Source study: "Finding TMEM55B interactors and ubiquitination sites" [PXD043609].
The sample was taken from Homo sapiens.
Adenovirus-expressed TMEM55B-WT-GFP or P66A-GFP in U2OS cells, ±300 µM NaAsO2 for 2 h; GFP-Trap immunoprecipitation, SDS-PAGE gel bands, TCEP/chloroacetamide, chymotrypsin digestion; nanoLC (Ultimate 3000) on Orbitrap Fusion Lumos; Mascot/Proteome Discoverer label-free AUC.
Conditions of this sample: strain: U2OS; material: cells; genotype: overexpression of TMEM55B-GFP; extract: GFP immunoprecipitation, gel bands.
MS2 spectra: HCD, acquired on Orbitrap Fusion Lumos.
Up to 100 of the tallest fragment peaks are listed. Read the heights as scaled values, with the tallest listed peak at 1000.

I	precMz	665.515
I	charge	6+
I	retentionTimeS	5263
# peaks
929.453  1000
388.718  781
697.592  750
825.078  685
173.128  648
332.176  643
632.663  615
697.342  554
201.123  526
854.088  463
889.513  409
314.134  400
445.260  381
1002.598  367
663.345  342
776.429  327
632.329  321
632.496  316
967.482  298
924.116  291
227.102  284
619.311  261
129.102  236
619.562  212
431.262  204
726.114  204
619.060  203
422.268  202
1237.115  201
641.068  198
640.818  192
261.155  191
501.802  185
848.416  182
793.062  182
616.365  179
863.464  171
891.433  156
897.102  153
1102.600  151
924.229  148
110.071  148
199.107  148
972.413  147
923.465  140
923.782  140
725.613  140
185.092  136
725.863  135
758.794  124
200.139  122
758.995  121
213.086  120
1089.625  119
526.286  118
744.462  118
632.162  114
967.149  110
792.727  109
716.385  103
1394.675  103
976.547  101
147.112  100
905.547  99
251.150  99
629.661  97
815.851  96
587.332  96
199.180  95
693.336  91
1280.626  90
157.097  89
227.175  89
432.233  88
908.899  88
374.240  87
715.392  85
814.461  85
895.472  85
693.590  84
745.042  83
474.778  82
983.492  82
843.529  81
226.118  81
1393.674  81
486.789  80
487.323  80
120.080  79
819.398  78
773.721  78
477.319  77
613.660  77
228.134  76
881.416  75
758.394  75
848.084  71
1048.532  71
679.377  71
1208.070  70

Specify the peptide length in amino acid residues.
It has 35 residues.

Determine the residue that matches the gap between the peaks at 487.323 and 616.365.
The spacing comes out at 129.042. That corresponds to glutamate (E), residue mass 129.043.

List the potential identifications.
1) ISPDTVLHLILPESPGSHEESREYSLEEVKELLNK (confidence 0.99)

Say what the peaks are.
  929.453 y24+++
  825.078 y21+++
  173.128 a2+
  632.663 y33^6 M+3
  201.123 b2+
  854.088 y22+++
  314.134 int(PDT)
  663.345 int(PDTVLH)
  632.329 y33^6 M+1
  632.496 y33^6 M+2
  967.482 y25+++ M+1
  129.102 y1-H2O+
  422.268 y7++
  1237.115 y21++
  261.155 y2+
  793.062 y20+++ M+1
  616.365 y5+
  863.464 b8+
  897.102 y23+++
  110.071 imm. H
  1089.625 b10+
  526.286 int(PDTVL)
  744.462 y6+
  632.162 y33^6
  967.149 y25+++
  792.727 y20+++
  976.547 b9+
  147.112 y1+
  1280.626 y22++
  432.233 b8++
  374.240 y3+
  843.529 y7+
  1393.674 y24++
  486.789 y8++
  487.323 y4+
  773.721 y19+++
  477.319 int(LHLI)